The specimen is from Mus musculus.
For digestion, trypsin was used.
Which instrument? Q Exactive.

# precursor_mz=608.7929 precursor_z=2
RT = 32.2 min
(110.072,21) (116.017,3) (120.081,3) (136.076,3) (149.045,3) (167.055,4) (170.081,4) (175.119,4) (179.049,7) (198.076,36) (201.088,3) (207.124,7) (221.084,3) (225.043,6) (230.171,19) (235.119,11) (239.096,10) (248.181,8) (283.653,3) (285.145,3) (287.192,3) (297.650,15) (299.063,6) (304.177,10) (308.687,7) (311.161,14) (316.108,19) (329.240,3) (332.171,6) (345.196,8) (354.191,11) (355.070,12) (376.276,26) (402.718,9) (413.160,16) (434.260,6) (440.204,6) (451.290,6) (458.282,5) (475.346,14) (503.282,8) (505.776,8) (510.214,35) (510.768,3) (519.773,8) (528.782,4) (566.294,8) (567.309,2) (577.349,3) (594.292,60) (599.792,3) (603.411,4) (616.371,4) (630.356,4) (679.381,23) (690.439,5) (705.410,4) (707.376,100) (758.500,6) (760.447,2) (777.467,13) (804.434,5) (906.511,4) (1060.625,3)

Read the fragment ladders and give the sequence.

The precursor has m/z 608.7929 and charge 2+, which gives a neutral mass of 1215.571 Da.

We read the y series from the C-terminus, starting from water plus a proton (19.018):
y1 179.049: +160.031 = C(+57.02)
y2 316.108: +137.059 = H
y3 413.160: +97.052 = P
y4 510.214: +97.054 = P
Delta mass, final y ion to intact peptide (MH+): 706.36 = a gap (residues unknown)

The b ions, taken from the N-terminus, build up from a proton (1.007):
b1 287.192: +286.185 = G with the terminal +229.16
b2 434.260: +147.068 = F
b3 594.292: +160.032 = C(+57.02)
b4 707.376: +113.084 = L/I
b5 804.434: +97.058 = P
MH+ less water exceeds the last b ion by 394.13, corresponding to a gap (residues unknown)

Peptide match [+229.1629]-GFC[+57.0215]LPPHC[+57.0215]; calc. mass 1215.573 Da. These steps cannot tell L from I.

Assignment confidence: 0.99
What each peak is: 110.072 = imm H | 120.081 = imm F | 179.049 = y1 | 207.124 = int PH-CO | 230.171 = whole tag | 235.119 = int PH | 287.192 = b1 | 316.108 = y2 | 332.171 = int PPH | 413.160 = y3 | 434.260 = b2 | 510.214 = y4 | 510.768 = b7-H2O^2+ | 519.773 = b7^2+ | 566.294 = a3 | 594.292 = b3 | 599.792 = parent-H2O^2+ | 679.381 = a4 | 707.376 = b4 | 804.434 = b5